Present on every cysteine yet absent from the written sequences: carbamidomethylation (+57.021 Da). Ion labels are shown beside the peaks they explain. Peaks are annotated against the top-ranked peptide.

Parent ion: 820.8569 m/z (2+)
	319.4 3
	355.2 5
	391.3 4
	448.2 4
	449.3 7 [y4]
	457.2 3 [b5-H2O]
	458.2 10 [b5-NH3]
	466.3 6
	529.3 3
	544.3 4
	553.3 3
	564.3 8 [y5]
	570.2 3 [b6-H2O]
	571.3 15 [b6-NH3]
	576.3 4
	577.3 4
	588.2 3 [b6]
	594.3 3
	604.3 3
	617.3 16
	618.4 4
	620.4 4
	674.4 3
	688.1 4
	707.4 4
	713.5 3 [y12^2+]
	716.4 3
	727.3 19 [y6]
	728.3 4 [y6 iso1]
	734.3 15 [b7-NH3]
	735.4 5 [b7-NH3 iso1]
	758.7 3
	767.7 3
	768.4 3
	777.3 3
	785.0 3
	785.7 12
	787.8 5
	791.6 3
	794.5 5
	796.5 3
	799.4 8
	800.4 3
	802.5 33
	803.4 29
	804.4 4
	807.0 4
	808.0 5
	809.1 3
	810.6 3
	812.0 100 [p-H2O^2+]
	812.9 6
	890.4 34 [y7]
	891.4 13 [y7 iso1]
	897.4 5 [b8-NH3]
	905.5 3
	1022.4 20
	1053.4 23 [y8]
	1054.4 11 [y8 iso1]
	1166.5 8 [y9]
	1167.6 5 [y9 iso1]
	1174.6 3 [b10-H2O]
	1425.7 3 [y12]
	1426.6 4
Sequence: QSSGDLYYYDSSQK
Reliability: 99%
Chemical formula: C71H101N17O28
Share of listed intensity explained: 54%
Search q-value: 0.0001
Observed mass: 1639.699 Da

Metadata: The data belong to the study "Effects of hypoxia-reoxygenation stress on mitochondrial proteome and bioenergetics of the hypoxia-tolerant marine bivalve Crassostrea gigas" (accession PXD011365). Sample origin: Magallana gigas. Conditions of this sample: material: gill mitochondria; extract: phosphoprotein-enriched mitochondrial proteins. Digest: trypsin. Fragments were measured at unit resolution, so match them within 0.5 m/z.